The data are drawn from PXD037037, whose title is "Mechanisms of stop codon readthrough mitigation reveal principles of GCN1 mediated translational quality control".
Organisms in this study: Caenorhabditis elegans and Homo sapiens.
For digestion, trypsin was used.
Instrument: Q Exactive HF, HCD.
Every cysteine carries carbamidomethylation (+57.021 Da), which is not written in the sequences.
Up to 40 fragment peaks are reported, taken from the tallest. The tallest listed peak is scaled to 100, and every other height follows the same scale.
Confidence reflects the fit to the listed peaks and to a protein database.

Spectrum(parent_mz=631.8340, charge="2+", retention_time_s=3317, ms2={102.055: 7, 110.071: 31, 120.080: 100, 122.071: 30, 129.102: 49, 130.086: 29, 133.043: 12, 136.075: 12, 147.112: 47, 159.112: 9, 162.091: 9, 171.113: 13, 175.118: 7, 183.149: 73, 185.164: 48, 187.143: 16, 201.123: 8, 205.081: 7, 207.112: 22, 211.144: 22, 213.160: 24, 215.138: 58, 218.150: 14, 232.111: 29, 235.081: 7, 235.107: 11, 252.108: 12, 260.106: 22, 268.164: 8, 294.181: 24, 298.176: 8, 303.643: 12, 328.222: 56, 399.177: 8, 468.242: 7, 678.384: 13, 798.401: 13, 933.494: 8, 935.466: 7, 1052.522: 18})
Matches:
1. LVNHFVEEFK at M+1 - 0.85
Formula: C60H88N14O16
Calculated mass: 1260.6503 Da
Explained intensity: 43%
Neutral mass: 1261.653 Da (M+1 peak)
Peak assignments:
mz,ion
147.112,y1
294.181,y2
798.401,y6
935.466,y7
213.160,b2
129.102,y1-18
130.086,y1-17
185.164,a2
399.177,internal-NHF
102.055,immonium E
110.071,immonium H
120.080,immonium F